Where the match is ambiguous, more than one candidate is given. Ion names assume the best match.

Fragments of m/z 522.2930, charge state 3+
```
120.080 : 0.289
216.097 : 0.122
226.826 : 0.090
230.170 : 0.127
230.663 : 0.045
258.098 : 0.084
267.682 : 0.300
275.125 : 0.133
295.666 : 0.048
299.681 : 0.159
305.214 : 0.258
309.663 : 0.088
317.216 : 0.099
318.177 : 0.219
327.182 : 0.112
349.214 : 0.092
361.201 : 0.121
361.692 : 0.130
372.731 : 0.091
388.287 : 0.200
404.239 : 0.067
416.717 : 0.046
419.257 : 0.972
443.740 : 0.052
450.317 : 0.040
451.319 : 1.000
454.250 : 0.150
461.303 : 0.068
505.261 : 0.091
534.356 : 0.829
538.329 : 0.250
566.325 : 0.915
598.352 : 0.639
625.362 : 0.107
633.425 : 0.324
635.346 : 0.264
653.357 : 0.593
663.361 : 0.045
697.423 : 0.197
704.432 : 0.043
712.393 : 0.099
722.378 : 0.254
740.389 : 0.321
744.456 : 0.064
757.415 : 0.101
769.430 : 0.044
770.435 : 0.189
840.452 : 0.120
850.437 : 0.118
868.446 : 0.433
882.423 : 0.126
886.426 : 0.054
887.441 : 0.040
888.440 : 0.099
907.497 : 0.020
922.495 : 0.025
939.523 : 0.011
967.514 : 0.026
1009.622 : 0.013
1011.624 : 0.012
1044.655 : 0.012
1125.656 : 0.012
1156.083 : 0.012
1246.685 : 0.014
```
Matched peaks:
120.08: F immonium
216.10: internal SQ
267.68: y2-64^2
299.68: y2^2
305.21: tag ion
317.22: y3-64^2
349.21: y3^2
419.26: b1
451.32: y1
534.36: y2-64
538.33: a2
566.33: b2
598.35: y2
625.36: a3
633.43: y3-64
635.35: b3-18
653.36: b3
697.42: y3
712.39: a4
722.38: b4-18
740.39: b4
840.45: a5
850.44: b5-18
868.45: b5
939.52: a6
967.51: b6
Candidates, best first:
#1 (tmtpro)-NFSSQVM(ox)K(tmtpro), secure
Elemental formula: C56[13C]14H115N13[15N]4O20S
Precursor mass error: -0.3 ppm
Share of listed intensity explained: 75%
Measured neutral mass: 1563.857 Da
Residues the ladder does not order: none

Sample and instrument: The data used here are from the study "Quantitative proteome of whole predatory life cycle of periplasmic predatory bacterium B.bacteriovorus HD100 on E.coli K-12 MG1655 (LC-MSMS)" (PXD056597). Sample origin: Bdellovibrio bacteriovorus HD100. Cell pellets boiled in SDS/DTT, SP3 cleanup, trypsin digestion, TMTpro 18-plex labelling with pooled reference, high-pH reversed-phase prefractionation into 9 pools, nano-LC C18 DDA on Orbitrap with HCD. The sample: strain: HD100 and K-12 MG1655; material: cell pellet; genotype: wild type; medium: Ca/HEPES buffer. Protein cleavage by trypsin. Run on Orbitrap Fusion Lumos.